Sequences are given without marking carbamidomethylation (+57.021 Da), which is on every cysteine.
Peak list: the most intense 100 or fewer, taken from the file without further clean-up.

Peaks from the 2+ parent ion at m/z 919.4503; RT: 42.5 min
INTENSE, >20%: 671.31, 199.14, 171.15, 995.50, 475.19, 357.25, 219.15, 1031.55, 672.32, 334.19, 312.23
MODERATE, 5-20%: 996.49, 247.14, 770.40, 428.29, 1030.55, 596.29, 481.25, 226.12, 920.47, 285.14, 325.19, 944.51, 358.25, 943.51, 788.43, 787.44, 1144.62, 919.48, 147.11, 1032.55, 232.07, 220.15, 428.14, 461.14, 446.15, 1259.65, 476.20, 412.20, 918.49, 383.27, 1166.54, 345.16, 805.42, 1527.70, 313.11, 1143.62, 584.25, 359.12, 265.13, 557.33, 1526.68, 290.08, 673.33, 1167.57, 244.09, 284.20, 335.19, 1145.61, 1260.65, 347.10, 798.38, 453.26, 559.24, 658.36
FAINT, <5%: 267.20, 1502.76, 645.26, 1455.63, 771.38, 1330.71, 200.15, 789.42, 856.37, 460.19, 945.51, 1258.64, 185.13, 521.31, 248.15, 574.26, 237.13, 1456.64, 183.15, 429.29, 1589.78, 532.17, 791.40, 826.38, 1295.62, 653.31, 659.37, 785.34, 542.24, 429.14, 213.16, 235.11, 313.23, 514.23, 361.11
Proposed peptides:
  VVIACEGNPQVPVHFDG - confident
Chemical formula: C81H124N22O25S | Calculated monoisotopic mass: 1836.8829 Da | Precursor mass error: +1.7 ppm | Bonds covered: 10 of 16 | Protein match: Ribonuclease 4 (RNASE4, P34096) | Position in protein: 131-147 | Measured neutral mass: 1836.886 Da | Order not fixed by the main ion series: G7-N8, P9-Q10, H14-G17
Peak identities:
ion	m/z
y(4)	475.19
y(5)	574.26
y(6)	671.31
y(7)	770.40
y(9)	995.50
y(11)	1166.54
y(12)	1295.62
y(13)	1455.63
y(14)	1526.68
b(2)	199.14
b(3)	312.23
b(4)	383.27
b(11)	1167.57
y(6)-H2O	653.31
b(8)-NH3	826.38
a(2)	171.15
int(VIA)	284.20
int(PQV)	325.19
int(PVH)	334.19
int(IAC)	345.16
int(CEG)	347.10
int(ACE)	361.11
int(CEGN)	461.14
b(2) isotope	200.15
b(3) isotope	313.23
int(PVH) isotope	335.19
y(6) isotope	672.32
y(13) isotope	1456.64

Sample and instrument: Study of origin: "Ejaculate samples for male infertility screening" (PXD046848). The sample under study is from Homo sapiens. Recorded for this sample: material: spermatozoa; clinical group: healthy normozoospermic fertile. Cleaved with trypsin. What were the spectra measured on? Q Exactive HF.